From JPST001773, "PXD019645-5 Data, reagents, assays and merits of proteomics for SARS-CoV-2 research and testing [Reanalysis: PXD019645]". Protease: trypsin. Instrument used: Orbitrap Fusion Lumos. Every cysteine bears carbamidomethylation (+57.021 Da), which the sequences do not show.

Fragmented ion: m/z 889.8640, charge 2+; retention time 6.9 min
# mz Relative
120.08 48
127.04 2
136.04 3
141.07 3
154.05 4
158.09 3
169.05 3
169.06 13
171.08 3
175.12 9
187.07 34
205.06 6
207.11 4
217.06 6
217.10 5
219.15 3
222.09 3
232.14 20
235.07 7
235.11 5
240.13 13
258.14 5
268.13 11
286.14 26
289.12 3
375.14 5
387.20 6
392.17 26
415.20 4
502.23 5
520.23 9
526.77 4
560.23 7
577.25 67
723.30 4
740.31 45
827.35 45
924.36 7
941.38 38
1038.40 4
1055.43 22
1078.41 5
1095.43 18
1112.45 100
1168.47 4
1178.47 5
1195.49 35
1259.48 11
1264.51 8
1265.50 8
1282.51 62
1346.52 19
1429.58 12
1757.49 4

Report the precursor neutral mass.
The value is 1777.713 Da, the product of (m/z − 1.00728) and 2.

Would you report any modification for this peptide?
Yes. The peptide carries the following: oxidation on M6.

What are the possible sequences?
EGVFSM[+15.9949]GNNSYGQCGR
Confidence: firm, 99%

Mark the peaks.
175.12  y1
232.14  y2
392.17  y3
577.25  y5
740.31  y6
827.35  y7
941.38  y8
1055.43  y9
1112.45  y10
1346.52  y12
187.07  b2
286.14  b3
158.09  y1-17
375.14  y3-17
560.23  y5-17
924.36  y8-17
1038.40  y9-17
1095.43  y10-17
1195.49  y11-64
1282.51  y12-64
169.06  b2-18
268.13  b3-18
415.20  b4-18
502.23  b5-18
258.14  a3
205.06  M[+15.9949]G internal
207.11  FS-28 internal
217.06  SM[+15.9949]-18 internal
217.10  FS-18 internal
235.07  SM[+15.9949] internal
235.11  FS internal
120.08  imm. F

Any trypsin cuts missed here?
Missed cleavages: none.

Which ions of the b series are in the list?
b2 and b3.

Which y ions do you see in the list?
y1, y2, y3, y5, y6, y7, y8, y9, y10 and y12.

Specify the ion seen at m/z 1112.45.
That peak, m/z 1112.45, is y10: the last 10 residues (GNNSYGQCGR), charge 1+.